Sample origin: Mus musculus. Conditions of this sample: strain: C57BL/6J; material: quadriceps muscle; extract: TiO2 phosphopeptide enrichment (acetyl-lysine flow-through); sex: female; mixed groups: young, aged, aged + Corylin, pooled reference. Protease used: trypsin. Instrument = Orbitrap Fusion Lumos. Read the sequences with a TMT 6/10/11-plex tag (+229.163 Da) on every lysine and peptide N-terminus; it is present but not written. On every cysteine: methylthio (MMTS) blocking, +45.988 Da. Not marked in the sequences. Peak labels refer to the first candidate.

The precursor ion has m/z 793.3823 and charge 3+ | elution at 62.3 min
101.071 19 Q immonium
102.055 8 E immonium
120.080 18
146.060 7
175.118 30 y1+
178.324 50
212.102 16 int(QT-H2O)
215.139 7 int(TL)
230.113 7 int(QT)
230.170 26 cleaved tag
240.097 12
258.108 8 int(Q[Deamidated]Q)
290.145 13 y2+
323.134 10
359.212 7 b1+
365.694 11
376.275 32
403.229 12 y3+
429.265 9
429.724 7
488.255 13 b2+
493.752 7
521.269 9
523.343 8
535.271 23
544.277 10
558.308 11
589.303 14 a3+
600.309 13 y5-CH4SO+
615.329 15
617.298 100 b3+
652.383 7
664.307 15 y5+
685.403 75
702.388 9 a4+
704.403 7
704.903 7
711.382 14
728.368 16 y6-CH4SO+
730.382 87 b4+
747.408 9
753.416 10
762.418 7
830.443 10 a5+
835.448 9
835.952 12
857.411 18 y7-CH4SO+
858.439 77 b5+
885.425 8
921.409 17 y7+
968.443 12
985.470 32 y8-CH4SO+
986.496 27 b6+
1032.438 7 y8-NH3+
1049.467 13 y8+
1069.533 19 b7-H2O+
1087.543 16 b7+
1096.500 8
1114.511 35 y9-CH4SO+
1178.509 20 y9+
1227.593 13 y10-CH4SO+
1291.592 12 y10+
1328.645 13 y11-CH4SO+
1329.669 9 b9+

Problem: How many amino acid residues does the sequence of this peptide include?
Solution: Number of residues: 17.

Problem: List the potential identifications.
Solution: EEELQQTLQ[Deamidated]QEQNM[Oxidation]LDR
Match confidence: very strong, 99%

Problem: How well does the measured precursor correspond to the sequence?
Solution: The computed m/z is 793.3830; the error is therefore -0.8 ppm.